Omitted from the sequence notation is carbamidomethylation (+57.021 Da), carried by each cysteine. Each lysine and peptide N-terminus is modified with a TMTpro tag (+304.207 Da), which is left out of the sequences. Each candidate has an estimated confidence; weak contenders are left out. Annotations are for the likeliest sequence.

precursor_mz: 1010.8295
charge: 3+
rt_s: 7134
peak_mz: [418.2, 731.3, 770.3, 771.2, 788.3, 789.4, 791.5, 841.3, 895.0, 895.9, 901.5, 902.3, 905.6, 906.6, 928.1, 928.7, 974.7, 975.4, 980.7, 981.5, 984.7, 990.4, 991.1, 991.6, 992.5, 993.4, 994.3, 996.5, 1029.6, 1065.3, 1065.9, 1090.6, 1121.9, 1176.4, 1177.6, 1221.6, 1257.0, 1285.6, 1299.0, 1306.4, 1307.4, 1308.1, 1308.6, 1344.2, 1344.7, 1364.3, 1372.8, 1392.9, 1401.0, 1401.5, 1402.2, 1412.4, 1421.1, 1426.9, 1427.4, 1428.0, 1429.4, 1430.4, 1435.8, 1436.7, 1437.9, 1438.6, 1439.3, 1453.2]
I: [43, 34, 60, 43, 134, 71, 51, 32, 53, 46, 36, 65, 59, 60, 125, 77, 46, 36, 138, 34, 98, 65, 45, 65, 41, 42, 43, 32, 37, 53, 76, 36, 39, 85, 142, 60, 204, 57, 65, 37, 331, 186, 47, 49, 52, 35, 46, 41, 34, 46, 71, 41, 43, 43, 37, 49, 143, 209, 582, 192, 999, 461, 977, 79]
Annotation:
| m/z | ion |
|---|---|
| 731.3 | y6 |
| 788.3 | y7 +G |
| 901.5 | y8 +I |
| 1029.6 | y9 +Q |
| 1176.4 | y10 +F |
| 905.6 | y15²⁺ |
| 1177.6 | y20²⁺ |
| 1257.0 | y22²⁺ +GT |
| 1307.4 | y23²⁺ +T |
| 418.2 | b1 +I |
| 791.5 | b5 |
| 991.6 | b7 +AE |
| 1090.6 | b8 +V |
| 1221.6 | b9 +M |
| 928.1 | b14²⁺ |
| 770.3 | y7-H2O |
| 789.4 | y7+i |
Candidates, best first: {"ITGTNAEVMPAQWEFQIGPCEGIR + a sodium ion in place of a proton (+21.982 Da) (site open)": 0.90}
Organism: Mus musculus

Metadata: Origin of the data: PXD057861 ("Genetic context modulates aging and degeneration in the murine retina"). The sample under study is from Mus musculus. Proteomics part of a multi-omics study of retinal aging across nine genetically diverse mouse strains (C57BL/6J, 129S1/SvImJ, NZO/HlLtJ, WSB/EiJ, CAST/EiJ, PWK/PhJ, NOD/ShiLtJ, A/J, BALB/cJ) at 4, 12 and 18+ months in both sexes. Retinal samples were randomized into TMTpro 16-plex multiplexes with a pooled carrier channel, so each run mixes strains and ages. Proteins were proteolysed with trypsin. Instrument and fragmentation method: Orbitrap Eclipse, CID. Fragment masses are of low resolution, good to about 0.5 m/z.